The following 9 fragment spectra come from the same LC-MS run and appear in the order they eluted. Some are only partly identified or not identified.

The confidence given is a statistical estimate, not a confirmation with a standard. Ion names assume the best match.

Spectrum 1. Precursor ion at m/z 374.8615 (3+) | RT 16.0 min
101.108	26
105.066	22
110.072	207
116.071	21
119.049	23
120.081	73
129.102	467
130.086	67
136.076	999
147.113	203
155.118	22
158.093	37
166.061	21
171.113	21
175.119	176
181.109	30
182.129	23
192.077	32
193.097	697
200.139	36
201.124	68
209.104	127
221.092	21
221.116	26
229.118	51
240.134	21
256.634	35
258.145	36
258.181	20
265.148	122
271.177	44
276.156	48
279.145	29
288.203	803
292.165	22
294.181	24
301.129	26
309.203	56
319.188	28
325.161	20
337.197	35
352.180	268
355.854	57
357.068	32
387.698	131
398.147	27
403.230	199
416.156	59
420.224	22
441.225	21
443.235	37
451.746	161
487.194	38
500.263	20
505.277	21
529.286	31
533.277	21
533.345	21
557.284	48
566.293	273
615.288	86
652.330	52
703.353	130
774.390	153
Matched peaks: nothing assigned
Best hit: no peptide assigned
Measured neutral mass: 1121.563 Da

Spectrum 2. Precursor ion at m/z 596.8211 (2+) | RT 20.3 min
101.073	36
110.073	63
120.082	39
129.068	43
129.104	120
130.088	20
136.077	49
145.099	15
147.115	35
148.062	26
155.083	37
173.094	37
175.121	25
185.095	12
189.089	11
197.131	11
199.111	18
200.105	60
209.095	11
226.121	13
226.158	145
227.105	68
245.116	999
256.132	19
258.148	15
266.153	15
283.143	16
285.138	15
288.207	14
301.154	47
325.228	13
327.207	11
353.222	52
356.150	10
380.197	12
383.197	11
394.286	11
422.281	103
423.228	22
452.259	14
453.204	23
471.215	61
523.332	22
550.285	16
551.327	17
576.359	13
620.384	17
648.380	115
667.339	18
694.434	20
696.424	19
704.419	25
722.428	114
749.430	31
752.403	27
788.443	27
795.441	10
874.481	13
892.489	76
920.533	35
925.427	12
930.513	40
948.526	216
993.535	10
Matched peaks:
- y_1, 148.062
- y_2, 245.116
- y_4, 471.215
- y_6, 667.339
- y_7, 795.441
- y_8, 892.489
- y_9, 993.535
- b_2, 129.068
- b_3, 200.105
- b_4, 301.154
- b_8, 722.428
- b_10, 948.526
- y_2-H2O, 227.105
- y_3-H2O, 356.150
- y_4-H2O, 453.204
- y_8-H2O, 874.481
- b_4-H2O, 283.143
- b_5-H2O, 380.197
- b_8-H2O, 704.419
- b_10-H2O, 930.513
- a_2, 101.073
- a_8, 694.434
- a_10, 920.533
- int. AT-CO, 145.099
- int. AT-H2O, 155.083
- int. AT, 173.094
- int. PV, 197.131
- int. TP, 199.111
- int. PK, 226.158
- int. KPV, 325.228
- int. TPK, 327.207
- int. PKPV, 422.281
- int. PVPE, 423.228
- int. PKPVPE, 648.380
Best hit: GAATPKPVPEPE, probability 0.90
Protein match: Receptor-type tyrosine-protein phosphatase mu (PTPRM, P28827)
Measured neutral mass: 1191.628 Da
Order not shown by the fragments: G1-A2, P7-V8, P9-E10

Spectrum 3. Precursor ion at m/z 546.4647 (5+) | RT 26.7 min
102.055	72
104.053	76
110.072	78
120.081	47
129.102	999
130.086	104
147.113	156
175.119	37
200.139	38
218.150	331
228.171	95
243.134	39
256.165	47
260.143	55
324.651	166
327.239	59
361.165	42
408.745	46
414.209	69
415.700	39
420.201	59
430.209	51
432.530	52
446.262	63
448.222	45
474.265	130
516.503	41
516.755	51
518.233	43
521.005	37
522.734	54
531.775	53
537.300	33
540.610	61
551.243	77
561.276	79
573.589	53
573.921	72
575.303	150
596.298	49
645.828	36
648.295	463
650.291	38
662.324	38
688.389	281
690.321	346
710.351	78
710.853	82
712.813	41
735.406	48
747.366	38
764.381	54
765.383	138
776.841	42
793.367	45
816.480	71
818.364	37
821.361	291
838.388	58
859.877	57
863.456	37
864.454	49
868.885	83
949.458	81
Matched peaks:
- y_1, 175.119
- y_3, 420.201
- y_4, 551.243
- y_5, 648.295
- y_5 2+, 324.651
- y_6, 747.366
- b_8 3+, 361.165
- b_10 3+, 432.530
- b_11 2+, 712.813
- b_12 2+, 776.841
- b_12 3+, 518.233
- b_13-H2O 2+, 818.364
- b_14-H2O 2+, 868.885
- int. VKV, 327.239
- imm E, 102.055
- imm M, 104.053
- imm H, 110.072
- imm F, 120.081
Best hit: HTTERDFH(cam)VDEQTTVKVPMMNR, probability 0.15; or H(cam)TTERDFHVDEQTTVKVPMMNR, probability 0.15; or something unlisted, probability 0.70
Same sequence; the site is what is uncertain.
Measured neutral mass: 2727.287 Da

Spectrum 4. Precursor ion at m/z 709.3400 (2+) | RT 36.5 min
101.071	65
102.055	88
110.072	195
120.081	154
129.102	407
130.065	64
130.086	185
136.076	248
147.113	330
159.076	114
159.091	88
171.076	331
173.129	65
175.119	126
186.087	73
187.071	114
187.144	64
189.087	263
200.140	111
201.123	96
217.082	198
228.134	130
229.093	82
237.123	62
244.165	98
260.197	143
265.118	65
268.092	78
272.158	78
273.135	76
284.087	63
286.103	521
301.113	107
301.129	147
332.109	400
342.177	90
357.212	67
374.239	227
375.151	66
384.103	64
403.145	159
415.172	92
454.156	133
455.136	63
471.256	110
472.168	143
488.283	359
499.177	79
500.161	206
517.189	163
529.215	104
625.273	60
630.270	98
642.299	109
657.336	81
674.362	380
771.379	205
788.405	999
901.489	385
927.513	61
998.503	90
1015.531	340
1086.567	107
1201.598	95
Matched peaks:
- y_1, 147.113
- y_2, 260.197
- y_3, 374.239
- y_4, 488.283
- y_5, 674.362
- y_6, 788.405
- y_7, 901.489
- y_8, 1015.531
- y_9, 1086.567
- y_10, 1201.598
- b_2, 217.082
- b_3, 332.109
- b_4, 403.145
- b_5, 517.189
- b_6, 630.270
- y_1-H2O, 129.102
- y_1-NH3, 130.086
- y_3-NH3, 357.212
- y_4-NH3, 471.256
- y_5-NH3, 657.336
- y_6-NH3, 771.379
- y_8-NH3, 998.503
- b_5-H2O, 499.177
- b_5-NH3, 500.161
- a_1, 102.055
- a_2, 189.087
- a_4, 375.151
- int. DA-CO, 159.076
- int. AN, 186.087
- int. DA, 187.071
- int. NI-CO, 200.140
- int. NI, 228.134
- int. NN, 229.093
- int. NW-CO, 273.135
- int. DAN, 301.113
- int. NW, 301.129
- int. NIN, 342.177
- int. NWN, 415.172
- int. NWNN, 529.215
- imm W, 159.091
Best hit: (fo)-TSDANINWNNLK, probability 0.55; or TS(fo)DANINWNNLK, probability 0.30; or T(fo)SDANINWNNLK, probability 0.05
Same sequence; the site is what is uncertain.
Protein match: Serotransferrin (TF, Q29443)
Measured neutral mass: 1416.665 Da

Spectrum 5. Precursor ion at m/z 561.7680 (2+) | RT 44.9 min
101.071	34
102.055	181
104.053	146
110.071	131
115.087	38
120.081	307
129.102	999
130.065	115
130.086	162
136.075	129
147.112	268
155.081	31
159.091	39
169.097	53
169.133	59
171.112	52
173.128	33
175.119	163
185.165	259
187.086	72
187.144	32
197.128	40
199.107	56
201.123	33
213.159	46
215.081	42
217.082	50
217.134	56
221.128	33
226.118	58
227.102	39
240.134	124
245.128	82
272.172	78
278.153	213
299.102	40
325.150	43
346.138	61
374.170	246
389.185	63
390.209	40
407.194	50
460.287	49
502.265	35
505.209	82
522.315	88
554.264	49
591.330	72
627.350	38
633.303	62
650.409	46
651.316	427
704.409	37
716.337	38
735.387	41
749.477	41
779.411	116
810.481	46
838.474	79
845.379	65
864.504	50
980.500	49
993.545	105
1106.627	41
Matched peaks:
- y_1, 147.112
- y_2, 278.153
- y_3, 407.194
- y_4, 554.264
- y_5, 651.316
- y_6, 779.411
- y_6 2+, 390.209
- b_1, 215.081
- b_5, 716.337
- b_6, 845.379
- y_1-H2O, 129.102
- y_1-NH3, 130.086
- y_3-H2O, 389.185
- y_5-H2O, 633.303
- a_1, 187.086
- int. PFE, 374.170
- int. EKPF, 502.265
- int. PFEM, 505.209
- imm E, 102.055
- imm M, 104.053
- imm F, 120.081
- imm W, 159.091
Best hit: (fo)-WEKPFEMK, probability 0.90
Protein match: Alpha-1-antiproteinase (SERPINA1, P34955)
Measured neutral mass: 1121.521 Da
Order not shown by the fragments: none

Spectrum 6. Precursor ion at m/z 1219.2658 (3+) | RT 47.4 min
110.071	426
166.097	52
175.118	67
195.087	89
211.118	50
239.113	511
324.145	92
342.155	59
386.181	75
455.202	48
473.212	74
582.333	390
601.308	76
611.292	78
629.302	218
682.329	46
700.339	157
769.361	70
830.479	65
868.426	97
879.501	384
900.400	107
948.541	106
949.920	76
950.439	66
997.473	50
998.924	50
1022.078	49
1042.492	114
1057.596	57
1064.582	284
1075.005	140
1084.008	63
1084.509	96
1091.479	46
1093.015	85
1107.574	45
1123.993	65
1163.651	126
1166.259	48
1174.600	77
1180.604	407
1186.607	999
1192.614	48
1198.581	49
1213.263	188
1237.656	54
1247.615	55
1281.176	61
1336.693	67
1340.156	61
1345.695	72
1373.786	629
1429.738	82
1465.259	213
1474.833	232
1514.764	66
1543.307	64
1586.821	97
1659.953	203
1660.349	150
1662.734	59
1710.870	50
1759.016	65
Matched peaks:
- y_1, 175.118
- y_6, 582.333
- y_9, 879.501
- y_11, 1064.582
- y_12, 1163.651
- y_14, 1373.786
- y_15, 1474.833
- y_17, 1659.953
- y_17 2+, 830.479
- y_18, 1759.016
- y_19 2+, 948.541
- y_20 2+, 1022.078
- y_21 2+, 1057.596
- y_25 2+, 1237.656
- y_26 2+, 1281.176
- y_27 2+, 1345.695
- b_2, 239.113
- b_3, 386.181
- b_4, 473.212
- b_6, 629.302
- b_7, 700.339
- b_19 2+, 998.924
- b_21 2+, 1091.479
- y_27-H2O 2+, 1336.693
- y_29-H3PO4 2+, 1429.738
- y_30-H3PO4 2+, 1465.259
- y_32-H3PO4 2+, 1543.307
- y_33-H3PO4 2+, 1586.821
- y_34-H3PO4 2+, 1660.349
- y_35-H3PO4 2+, 1710.870
- b_4-H2O, 455.202
- b_6-H2O, 611.292
- b_7-H2O, 682.329
- b_8-H3PO4, 769.361
- b_9-H3PO4, 868.426
- b_10-H3PO4, 997.473
- b_11-H3PO4, 1084.509
- b_17-H3PO4, 1662.734
- b_18-H3PO4 2+, 900.400
- b_21-H3PO4 2+, 1042.492
- b_22-H3PO4 2+, 1093.015
- b_25-H3PO4 2+, 1247.615
- b_27-H3PO4 2+, 1340.156
- a_2, 211.118
- a_6, 601.308
- prec-H3PO4 3+, 1186.607
- prec-H2O 3+, 1213.263
- imm H, 110.071
Best hit: HTFSGVAS(ph)VESSSGEAFHVGKTPIVGQPSIPGGPVR, probability 0.90
Protein match: Alpha-2-HS-glycoprotein (AHSG, P12763)
Measured neutral mass: 3654.776 Da
Order not shown by the fragments: H1-T2, G5-V6, S8-V9, S12-E15, G20-K21, P23-I24, G26-Q27, P28-I30, P31-V35

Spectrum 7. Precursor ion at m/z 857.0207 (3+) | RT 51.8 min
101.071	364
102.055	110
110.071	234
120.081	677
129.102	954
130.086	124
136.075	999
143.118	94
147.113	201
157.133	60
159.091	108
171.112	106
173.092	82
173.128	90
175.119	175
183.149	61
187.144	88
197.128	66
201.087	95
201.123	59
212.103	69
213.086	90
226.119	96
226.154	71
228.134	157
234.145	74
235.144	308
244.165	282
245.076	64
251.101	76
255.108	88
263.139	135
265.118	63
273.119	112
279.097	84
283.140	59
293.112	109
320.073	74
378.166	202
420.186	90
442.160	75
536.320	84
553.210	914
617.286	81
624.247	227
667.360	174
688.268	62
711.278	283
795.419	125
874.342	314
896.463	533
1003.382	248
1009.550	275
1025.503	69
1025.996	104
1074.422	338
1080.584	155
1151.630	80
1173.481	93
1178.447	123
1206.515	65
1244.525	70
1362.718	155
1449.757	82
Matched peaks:
- y_1, 147.113
- y_2, 234.145
- y_4, 553.210
- y_5, 624.247
- y_6, 711.278
- y_7, 874.342
- y_8, 1003.382
- y_9, 1074.422
- y_10, 1173.481
- y_11, 1244.525
- b_2, 263.139
- b_3, 378.166
- b_9, 1178.447
- y_1-H2O, 129.102
- y_1-NH3, 130.086
- a_2, 235.144
- int. AV-CO, 143.118
- int. AV, 171.112
- int. AE-CO, 173.092
- int. AE, 201.087
- int. DE, 245.076
- int. YS, 251.101
- int. YE-CO, 265.118
- int. YD, 279.097
- int. YE, 293.112
- int. PC(cys), 320.073
- int. YDY, 442.160
- imm E, 102.055
- imm F, 120.081
- imm Y, 136.075
Best hit: VYDYYETDEFAVAEYSAPC(cys)SK, probability 0.90
Protein match: Alpha-2-macroglobulin (A2M, Q7SIH1)
Measured neutral mass: 2568.040 Da
Order not shown by the fragments: V1-Y2, Y4-E9, P18-C19

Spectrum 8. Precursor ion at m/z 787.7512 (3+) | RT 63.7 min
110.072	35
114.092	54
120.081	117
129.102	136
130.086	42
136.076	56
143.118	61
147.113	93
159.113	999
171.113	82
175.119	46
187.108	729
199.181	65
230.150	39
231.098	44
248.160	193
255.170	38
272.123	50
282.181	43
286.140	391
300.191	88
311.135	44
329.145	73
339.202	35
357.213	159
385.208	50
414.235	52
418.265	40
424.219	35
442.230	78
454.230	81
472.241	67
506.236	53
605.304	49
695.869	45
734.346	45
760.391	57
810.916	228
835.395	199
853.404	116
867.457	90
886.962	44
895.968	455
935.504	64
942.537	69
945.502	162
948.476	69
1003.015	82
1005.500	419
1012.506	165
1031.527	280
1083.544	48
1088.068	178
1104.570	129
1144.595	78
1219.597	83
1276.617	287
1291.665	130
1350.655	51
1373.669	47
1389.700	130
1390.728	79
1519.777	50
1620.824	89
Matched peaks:
- y_1, 147.113
- y_2, 248.160
- y_4, 418.265
- y_9, 942.537
- y_11, 1144.595
- y_12, 1291.665
- y_13, 1390.728
- y_13 2+, 695.869
- y_14, 1519.777
- y_14 2+, 760.391
- y_15, 1620.824
- y_15 2+, 810.916
- y_16 2+, 867.457
- y_17 2+, 895.968
- y_18 2+, 945.502
- y_19 2+, 1003.015
- y_20 2+, 1031.527
- y_21 2+, 1088.068
- b_2, 187.108
- b_3, 300.191
- b_4, 357.213
- b_5, 472.241
- y_1-H2O, 129.102
- y_1-NH3, 130.086
- y_2-H2O, 230.150
- y_8-NH3 2+, 385.208
- y_17-H2O 2+, 886.962
- b_3-H2O, 282.181
- b_4-H2O, 339.202
- b_5-H2O, 454.230
- a_2, 159.113
- int. LG-CO, 143.118
- int. LG, 171.113
- int. TE, 231.098
- int. GDV, 272.123
- int. LGD, 286.140
- int. GDVG, 329.145
- int. FSDR, 506.236
- imm F, 120.081
Best hit: SVLGDVGITEVFSDRAD(-h2o)LSGITK, probability 0.50; or SVLGDVGITEVFSDRADLS(-h2o)GITK, probability 0.30; or SVLGDVGITEVFSD(-h2o)RADLSGITK, probability 0.05; or something unlisted, probability 0.15
Same sequence; the site is what is uncertain.
Protein match: Alpha-1-antiproteinase (SERPINA1, P34955)
Measured neutral mass: 2360.232 Da

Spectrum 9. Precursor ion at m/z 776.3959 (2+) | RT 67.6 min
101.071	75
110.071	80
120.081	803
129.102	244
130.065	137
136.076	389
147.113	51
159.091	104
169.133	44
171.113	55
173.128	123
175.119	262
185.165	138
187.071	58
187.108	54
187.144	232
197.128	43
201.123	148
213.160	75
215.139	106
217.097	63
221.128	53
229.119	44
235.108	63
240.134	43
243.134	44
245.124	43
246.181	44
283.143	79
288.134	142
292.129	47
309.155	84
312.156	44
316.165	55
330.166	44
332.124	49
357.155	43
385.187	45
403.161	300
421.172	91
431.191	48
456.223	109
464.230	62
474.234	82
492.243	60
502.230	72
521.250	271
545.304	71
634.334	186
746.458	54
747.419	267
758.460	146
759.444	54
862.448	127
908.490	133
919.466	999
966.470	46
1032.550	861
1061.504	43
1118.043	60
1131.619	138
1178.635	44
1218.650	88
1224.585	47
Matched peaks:
- y_1, 175.119
- y_4, 464.230
- y_5, 521.250
- y_6, 634.334
- y_7, 747.419
- y_8, 862.448
- y_9, 919.466
- y_10, 1032.550
- y_11, 1131.619
- y_12, 1218.650
- b_2, 187.071
- b_4, 421.172
- b_4-H2O, 403.161
- b_5-H2O, 502.230
- int. LG, 171.113
- int. VL-CO, 185.165
- int. SV, 187.108
- int. DI-CO, 201.123
- int. VL, 213.160
- int. SF-H2O, 217.097
- int. DI, 229.119
- int. SF, 235.108
- imm F, 120.081
Best hit: (fo)-ASFSVLGDILGSAMR, probability 0.65; or AS(fo)FSVLGDILGSAMR, probability 0.15; or ASFS(fo)VLGDILGSAMR, probability 0.05
Same sequence; the site is what is uncertain.
Protein match: Alpha-2-macroglobulin (A2M, Q7SIH1)
Measured neutral mass: 1550.777 Da

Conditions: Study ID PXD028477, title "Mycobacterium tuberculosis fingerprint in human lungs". Species listed for the study: Homo sapiens and Mycobacterium tuberculosis H37Rv. EBC lyophilised; 35 µg protein in 5% SDS, TCEP/chloroacetamide, S-Trap trypsin digestion; nanoLC C18 50 cm, 60 min gradient, Q Exactive HF-X DDA top12 HCD; Mascot search against human and M. tuberculosis H37Rv. The sample: material: exhaled breath condensate; extract: total protein, trypsin digest. The enzyme used for digestion was trypsin. Instrument | Q Exactive HF-X.